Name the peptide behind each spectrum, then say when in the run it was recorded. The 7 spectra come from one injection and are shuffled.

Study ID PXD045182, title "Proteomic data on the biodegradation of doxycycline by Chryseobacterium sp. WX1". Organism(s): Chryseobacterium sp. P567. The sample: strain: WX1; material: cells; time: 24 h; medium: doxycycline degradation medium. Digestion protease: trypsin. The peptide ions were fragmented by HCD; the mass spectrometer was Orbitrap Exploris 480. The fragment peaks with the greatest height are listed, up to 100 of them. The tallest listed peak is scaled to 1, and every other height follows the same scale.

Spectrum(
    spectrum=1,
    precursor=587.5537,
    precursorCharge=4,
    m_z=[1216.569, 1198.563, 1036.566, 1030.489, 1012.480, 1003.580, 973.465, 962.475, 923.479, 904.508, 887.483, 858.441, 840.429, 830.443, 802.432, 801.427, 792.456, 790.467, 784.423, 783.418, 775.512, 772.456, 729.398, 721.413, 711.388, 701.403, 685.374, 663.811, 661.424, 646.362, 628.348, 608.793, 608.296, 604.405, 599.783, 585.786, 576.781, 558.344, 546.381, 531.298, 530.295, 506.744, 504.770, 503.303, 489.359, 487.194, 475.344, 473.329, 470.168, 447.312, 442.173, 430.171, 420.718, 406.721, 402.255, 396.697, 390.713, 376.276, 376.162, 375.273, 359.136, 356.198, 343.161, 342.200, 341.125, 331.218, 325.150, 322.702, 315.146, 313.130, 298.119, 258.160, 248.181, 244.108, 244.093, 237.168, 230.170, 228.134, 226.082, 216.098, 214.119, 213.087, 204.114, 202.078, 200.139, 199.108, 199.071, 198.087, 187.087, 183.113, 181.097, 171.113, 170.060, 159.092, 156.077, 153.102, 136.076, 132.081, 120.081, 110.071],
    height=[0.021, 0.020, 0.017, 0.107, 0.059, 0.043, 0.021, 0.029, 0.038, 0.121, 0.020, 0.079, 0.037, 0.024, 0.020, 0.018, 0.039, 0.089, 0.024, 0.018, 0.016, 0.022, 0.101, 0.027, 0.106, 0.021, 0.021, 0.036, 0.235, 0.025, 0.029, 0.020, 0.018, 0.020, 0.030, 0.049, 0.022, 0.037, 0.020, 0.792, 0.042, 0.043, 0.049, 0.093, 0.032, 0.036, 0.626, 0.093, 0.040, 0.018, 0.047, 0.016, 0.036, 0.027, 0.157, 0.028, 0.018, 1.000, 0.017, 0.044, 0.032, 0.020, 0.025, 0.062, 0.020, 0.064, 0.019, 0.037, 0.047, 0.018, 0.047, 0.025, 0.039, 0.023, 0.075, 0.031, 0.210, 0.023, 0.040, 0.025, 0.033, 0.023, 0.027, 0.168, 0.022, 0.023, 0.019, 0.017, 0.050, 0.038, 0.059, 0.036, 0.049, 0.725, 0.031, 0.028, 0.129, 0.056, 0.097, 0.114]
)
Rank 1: [+229.1629]-TAEPTEN[+0.9840]GWQVNEWVK[+229.1629], probability 99%
Fragment matches: 159.092 is imm(W), 171.113 is internal PT-CO, 181.097 is internal PT-H2O, 199.108 is internal PT, 200.139 is internal QV-CO, 214.119 is internal VN, 216.098 is internal NE-CO, 226.082 is internal NE-H2O, 228.134 is internal QV, 230.170 is cleaved tag, 244.093 is internal NE, 244.108 is internal GW, 315.146 is internal WQ, 322.702 is y3-NH3^2+, 325.150 is internal VNE-H2O, 331.218 is b1, 343.161 is internal VNE, 359.136 is internal N[+0.9840]GW, 376.276 is y1, 402.255 is b2, 430.171 is internal NEW, 475.344 is y2, 487.194 is internal N[+0.9840]GWQ, 503.303 is a3, 531.298 is b3, 628.348 is b4, 661.424 is y3, 701.403 is a5, 711.388 is b5-H2O, 729.398 is b5, 772.456 is y4-H2O, 790.467 is y4, 830.443 is a6, 840.429 is b6-H2O, 858.441 is b6, 887.483 is y5-NH3, 904.508 is y5, 973.465 is b7, 1003.580 is y6, 1012.480 is b8-H2O, 1030.489 is b8, 1198.563 is b9-H2O, 1216.569 is b9
Eluted at 36.1 min

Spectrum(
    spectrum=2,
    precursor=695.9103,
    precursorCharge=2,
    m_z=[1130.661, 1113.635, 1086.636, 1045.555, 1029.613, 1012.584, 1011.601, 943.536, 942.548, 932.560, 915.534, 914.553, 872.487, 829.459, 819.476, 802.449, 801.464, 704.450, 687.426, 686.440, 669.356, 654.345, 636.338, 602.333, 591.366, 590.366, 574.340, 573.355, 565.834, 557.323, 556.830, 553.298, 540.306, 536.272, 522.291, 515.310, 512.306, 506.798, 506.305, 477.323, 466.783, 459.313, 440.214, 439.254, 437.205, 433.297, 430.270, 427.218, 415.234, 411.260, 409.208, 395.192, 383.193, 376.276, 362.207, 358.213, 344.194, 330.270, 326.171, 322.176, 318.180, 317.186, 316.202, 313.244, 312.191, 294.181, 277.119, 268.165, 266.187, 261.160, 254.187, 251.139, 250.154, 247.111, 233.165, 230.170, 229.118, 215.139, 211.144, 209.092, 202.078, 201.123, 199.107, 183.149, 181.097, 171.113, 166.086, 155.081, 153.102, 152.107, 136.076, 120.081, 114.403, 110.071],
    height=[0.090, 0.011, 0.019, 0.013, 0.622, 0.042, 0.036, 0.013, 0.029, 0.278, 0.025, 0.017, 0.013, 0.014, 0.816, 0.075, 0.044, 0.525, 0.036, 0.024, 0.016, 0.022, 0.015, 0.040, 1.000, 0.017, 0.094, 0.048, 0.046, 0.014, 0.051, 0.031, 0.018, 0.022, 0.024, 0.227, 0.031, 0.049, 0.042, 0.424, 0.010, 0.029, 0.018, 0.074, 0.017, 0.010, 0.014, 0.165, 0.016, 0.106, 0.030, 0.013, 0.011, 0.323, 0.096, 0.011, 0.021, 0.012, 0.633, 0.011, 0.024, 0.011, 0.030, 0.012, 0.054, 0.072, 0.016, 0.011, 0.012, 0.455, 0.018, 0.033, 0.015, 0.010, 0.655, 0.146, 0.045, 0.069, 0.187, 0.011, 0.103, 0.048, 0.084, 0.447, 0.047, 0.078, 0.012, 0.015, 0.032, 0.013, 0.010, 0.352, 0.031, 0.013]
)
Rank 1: FLTPLDINTK[+229.1629], probability 99%
Fragment matches: 120.081 is imm(F), 171.113 is internal TP-CO, 181.097 is internal TP-H2O, 183.149 is internal PL-CO, 199.107 is internal TP, 201.123 is internal LD-CO, 211.144 is internal PL, 215.139 is internal LT, 229.118 is internal LD, 230.170 is cleaved tag, 233.165 is a2, 261.160 is b2, 294.181 is internal LTP-H2O, 312.191 is internal LTP, 326.171 is internal PLD, 344.194 is b3-H2O, 362.207 is b3, 376.276 is y1, 427.218 is internal TPLD, 439.254 is internal PLDI, 459.313 is y2-H2O, 466.783 is y6^2+, 477.323 is y2, 506.305 is y7-H2O^2+, 506.798 is y7-NH3^2+, 515.310 is y7^2+, 553.298 is internal PLDIN, 556.830 is y8-H2O^2+, 557.323 is y8-NH3^2+, 565.834 is y8^2+, 573.355 is y3-H2O, 574.340 is y3-NH3, 591.366 is y3, 654.345 is internal PLDINT, 669.356 is b6-H2O, 686.440 is y4-H2O, 687.426 is y4-NH3, 704.450 is y4, 801.464 is y5-H2O, 802.449 is y5-NH3, 819.476 is y5, 914.553 is y6-H2O, 915.534 is y6-NH3, 932.560 is y6, 1011.601 is y7-H2O, 1012.584 is y7-NH3, 1029.613 is y7, 1113.635 is y8-NH3, 1130.661 is y8
Eluted at 35.2 min

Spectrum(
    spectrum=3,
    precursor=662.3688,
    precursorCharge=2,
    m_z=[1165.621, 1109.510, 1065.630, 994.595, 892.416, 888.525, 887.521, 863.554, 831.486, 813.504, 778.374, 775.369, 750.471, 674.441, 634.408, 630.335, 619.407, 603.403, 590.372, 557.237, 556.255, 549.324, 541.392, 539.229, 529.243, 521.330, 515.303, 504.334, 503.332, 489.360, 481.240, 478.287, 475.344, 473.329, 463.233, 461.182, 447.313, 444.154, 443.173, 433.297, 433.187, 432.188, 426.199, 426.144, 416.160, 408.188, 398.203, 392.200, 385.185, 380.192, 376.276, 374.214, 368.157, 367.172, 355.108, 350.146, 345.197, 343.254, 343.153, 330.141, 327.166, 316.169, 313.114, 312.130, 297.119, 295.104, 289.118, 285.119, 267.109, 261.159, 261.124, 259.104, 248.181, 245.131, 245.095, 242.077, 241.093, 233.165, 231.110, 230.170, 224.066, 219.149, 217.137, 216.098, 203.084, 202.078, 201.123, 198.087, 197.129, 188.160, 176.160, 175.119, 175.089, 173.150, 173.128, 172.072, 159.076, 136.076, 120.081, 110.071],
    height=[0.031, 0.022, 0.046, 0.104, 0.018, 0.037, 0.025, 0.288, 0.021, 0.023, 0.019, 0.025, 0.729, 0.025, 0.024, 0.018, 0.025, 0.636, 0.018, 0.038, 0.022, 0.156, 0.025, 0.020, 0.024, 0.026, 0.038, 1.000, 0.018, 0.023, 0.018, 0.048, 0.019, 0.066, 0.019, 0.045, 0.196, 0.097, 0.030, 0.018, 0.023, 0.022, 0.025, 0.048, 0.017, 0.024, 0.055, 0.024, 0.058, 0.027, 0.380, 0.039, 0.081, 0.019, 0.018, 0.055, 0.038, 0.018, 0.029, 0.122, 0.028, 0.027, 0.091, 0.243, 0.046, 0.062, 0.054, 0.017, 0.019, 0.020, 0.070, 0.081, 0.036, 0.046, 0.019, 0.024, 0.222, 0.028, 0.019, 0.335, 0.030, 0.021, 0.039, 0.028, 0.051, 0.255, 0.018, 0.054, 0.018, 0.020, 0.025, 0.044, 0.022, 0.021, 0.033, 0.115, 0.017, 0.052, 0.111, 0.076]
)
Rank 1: NGSAMLFVGAK[+229.1629], probability 99%
Fragment matches: 120.081 is imm(F), 159.076 is internal SA, 172.072 is b2, 175.089 is internal AM-CO, 198.087 is internal GSA-H2O, 203.084 is internal AM, 216.098 is internal GSA, 217.137 is internal ML-CO, 230.170 is cleaved tag, 231.110 is a3, 233.165 is internal LF-CO, 241.093 is b3-H2O, 242.077 is b3-NH3, 245.131 is internal ML, 259.104 is b3, 261.159 is internal LF, 312.130 is b4-H2O, 313.114 is b4-NH3, 316.169 is internal AML, 330.141 is b4, 376.276 is y1, 392.200 is internal MLF, 433.187 is a5, 443.173 is b5-H2O, 444.154 is b5-NH3, 447.313 is y2, 461.182 is b5, 504.334 is y3, 556.255 is b6-H2O, 557.237 is b6-NH3, 603.403 is y4, 750.471 is y5, 863.554 is y6, 994.595 is y7, 1065.630 is y8
Eluted at 31.2 min

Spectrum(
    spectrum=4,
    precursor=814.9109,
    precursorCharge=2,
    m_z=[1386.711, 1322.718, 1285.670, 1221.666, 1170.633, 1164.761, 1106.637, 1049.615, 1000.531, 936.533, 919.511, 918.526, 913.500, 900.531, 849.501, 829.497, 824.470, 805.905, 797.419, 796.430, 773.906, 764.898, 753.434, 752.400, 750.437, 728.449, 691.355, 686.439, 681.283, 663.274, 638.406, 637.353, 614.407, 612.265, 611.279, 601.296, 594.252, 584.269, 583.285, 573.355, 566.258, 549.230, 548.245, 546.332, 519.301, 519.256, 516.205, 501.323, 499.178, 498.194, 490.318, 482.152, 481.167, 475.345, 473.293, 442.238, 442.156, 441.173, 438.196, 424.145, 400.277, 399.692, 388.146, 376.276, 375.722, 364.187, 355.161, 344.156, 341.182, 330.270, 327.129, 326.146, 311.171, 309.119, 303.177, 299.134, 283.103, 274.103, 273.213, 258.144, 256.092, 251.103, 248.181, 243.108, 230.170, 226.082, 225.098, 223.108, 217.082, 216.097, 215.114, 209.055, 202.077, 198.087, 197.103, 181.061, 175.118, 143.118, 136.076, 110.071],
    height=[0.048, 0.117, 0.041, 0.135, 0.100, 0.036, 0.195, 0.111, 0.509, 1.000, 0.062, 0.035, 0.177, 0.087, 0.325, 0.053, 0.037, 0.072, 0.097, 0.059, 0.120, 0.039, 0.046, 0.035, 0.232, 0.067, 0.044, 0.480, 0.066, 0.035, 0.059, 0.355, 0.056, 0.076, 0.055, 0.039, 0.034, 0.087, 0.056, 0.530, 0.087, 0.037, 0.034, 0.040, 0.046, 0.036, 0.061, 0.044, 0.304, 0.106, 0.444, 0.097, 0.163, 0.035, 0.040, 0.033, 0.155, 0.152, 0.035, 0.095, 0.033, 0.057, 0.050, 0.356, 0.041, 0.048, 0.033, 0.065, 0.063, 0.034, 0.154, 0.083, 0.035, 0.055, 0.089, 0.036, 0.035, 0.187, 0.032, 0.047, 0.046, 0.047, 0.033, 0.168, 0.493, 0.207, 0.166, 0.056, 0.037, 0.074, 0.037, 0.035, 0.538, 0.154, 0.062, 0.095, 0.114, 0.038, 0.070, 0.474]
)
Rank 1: QNTDGISYLM[+15.9949]NK[+229.1629], probability 99%
Fragment matches: 136.076 is imm(Y), 215.114 is a2, 225.098 is b2-H2O, 226.082 is b2-NH3, 230.170 is cleaved tag, 243.108 is b2, 256.092 is internal TDG-H2O, 258.144 is internal GIS, 274.103 is internal TDG, 326.146 is b3-H2O, 327.129 is b3-NH3, 344.156 is b3, 364.187 is internal ISY, 376.276 is y1, 388.146 is internal NTDG, 441.173 is b4-H2O, 442.156 is b4-NH3, 473.293 is y2-NH3, 490.318 is y2, 498.194 is b5-H2O, 499.178 is b5-NH3, 516.205 is b5, 573.355 is y3-CH4SO, 611.279 is b6-H2O, 612.265 is b6-NH3, 637.353 is y3, 686.439 is y4-CH4SO, 750.437 is y4, 805.905 is parent-H2O^2+, 849.501 is y5-CH4SO, 913.500 is y5, 936.533 is y6-CH4SO, 1000.531 is y6, 1049.615 is y7-CH4SO, 1106.637 is y8-CH4SO, 1170.633 is y8, 1221.666 is y9-CH4SO, 1285.670 is y9, 1322.718 is y10-CH4SO, 1386.711 is y10
Eluted at 26.2 min

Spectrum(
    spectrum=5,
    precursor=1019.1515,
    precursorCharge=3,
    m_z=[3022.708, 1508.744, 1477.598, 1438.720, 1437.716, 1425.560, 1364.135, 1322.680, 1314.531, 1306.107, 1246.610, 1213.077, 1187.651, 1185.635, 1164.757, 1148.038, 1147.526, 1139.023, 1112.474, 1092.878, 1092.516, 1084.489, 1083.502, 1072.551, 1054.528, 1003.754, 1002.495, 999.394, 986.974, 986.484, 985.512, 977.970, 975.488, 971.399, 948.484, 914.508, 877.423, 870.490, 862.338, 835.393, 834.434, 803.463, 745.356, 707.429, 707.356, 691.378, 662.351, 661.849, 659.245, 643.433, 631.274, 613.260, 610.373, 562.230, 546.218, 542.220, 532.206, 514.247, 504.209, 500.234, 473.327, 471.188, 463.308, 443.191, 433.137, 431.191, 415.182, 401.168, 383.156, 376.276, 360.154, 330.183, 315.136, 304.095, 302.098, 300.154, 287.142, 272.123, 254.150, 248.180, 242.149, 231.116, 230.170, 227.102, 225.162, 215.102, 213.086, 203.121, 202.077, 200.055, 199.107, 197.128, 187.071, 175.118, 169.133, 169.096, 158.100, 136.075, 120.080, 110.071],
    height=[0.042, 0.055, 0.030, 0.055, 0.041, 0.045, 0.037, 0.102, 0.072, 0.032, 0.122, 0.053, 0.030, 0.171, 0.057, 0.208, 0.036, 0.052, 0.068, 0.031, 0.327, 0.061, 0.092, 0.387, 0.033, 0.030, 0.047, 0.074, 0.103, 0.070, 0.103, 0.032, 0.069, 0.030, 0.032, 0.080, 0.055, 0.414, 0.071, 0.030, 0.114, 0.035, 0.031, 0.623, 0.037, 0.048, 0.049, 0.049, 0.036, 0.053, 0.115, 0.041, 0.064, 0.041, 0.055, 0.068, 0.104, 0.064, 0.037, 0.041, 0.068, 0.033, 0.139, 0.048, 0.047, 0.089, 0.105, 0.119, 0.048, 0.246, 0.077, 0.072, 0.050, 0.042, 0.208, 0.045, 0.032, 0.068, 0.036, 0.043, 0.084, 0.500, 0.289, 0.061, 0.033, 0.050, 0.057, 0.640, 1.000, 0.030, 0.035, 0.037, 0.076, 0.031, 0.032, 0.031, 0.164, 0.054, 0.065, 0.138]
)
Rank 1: MVVDGEIQPDFAMNADHLSDYPFSK[+229.1629], probability 99%
Fragment matches: 110.071 is imm(H), 120.080 is imm(F), 136.075 is imm(Y), 187.071 is internal GE, 203.121 is a2, 213.086 is internal PD, 215.102 is internal VD, 230.170 is cleaved tag, 231.116 is b2, 242.149 is internal IQ, 272.123 is internal VDG, 300.154 is internal GEI, 302.098 is internal DGE, 330.183 is b3, 360.154 is internal PDF, 376.276 is y1, 401.168 is internal VDGE, 415.182 is internal DGEI, 431.191 is internal PDFA, 463.308 is y2, 562.230 is internal PDFAM, 610.373 is y3, 613.260 is b6-H2O, 631.274 is b6, 661.849 is y9^2+, 662.351 is y9^2+ isotope, 707.429 is y4, 870.490 is y5, 877.423 is y13^2+, 977.970 is y15-NH3^2+, 985.512 is y6, 986.484 is y15^2+, 1054.528 is y7-H2O, 1072.551 is y7, 1083.502 is y17-H2O^2+, 1084.489 is b10, 1092.516 is y17^2+, 1147.526 is y18-H2O^2+, 1148.038 is y18-NH3^2+, 1185.635 is y8, 1213.077 is y19^2+, 1306.107 is y21^2+, 1322.680 is y9, 1437.716 is y10, 1438.720 is y10 isotope, 1508.744 is y11
Eluted at 38.3 min

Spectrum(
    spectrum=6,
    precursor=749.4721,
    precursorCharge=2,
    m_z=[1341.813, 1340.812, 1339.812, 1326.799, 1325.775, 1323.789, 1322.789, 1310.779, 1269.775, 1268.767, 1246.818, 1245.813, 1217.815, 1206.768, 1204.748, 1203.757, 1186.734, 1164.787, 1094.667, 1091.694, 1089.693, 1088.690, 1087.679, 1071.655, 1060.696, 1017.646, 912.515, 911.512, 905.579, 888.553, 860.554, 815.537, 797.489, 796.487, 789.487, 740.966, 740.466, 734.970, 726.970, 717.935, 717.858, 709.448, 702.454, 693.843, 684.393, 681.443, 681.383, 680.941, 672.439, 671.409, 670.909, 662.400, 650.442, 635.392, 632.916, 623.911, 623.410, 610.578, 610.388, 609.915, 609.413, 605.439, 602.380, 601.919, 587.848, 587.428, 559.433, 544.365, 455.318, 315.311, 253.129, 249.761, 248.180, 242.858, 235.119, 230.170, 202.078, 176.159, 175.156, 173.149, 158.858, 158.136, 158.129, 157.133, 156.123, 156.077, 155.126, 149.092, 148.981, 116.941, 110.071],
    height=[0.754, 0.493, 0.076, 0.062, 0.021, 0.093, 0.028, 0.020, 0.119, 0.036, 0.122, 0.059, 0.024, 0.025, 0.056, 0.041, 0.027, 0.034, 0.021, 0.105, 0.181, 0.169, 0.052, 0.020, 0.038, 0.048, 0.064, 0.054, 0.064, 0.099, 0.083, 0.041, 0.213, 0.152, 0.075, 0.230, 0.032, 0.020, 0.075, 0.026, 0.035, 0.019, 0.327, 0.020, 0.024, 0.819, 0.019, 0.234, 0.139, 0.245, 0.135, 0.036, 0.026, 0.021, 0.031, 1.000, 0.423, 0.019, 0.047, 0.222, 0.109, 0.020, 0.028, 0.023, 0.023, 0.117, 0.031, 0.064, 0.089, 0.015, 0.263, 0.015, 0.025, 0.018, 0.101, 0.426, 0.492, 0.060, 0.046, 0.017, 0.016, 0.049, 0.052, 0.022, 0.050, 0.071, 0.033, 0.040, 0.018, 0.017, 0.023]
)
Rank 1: [+229.1629]-K[+229.1629]DSVK[+229.1629]PH, probability 98%
Fragment matches: 110.071 is imm(H), 156.077 is y1, 230.170 is cleaved tag, 235.119 is y2-H2O, 253.129 is y2, 559.433 is a1, 587.428 is b1, 610.388 is y3, 623.410 is b5^2+, 702.454 is b2, 740.466 is parent-H2O^2+, 789.487 is b3, 796.487 is y5, 860.554 is a4, 888.553 is b4, 911.512 is y6, 1217.815 is a5, 1245.813 is b5
Eluted at 14.6 min

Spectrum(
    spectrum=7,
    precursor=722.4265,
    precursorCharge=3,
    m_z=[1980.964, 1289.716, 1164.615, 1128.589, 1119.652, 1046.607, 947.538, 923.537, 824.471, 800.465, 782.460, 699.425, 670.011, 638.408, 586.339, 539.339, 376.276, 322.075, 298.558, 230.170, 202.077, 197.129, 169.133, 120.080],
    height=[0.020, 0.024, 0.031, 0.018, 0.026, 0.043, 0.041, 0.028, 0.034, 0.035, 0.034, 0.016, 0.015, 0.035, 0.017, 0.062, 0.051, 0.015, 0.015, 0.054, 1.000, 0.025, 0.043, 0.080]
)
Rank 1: [+229.1629]-INEITFVPVVGEVYK[+229.1629], probability 99%
Fragment matches: 120.080 is imm(F), 230.170 is cleaved tag, 376.276 is y1, 539.339 is y2, 586.339 is b3, 638.408 is y3, 699.425 is b4, 782.460 is b5-H2O, 800.465 is b5, 824.471 is y5, 923.537 is y6, 947.538 is b6, 1046.607 is b7, 1119.652 is y8
Eluted at 43.0 min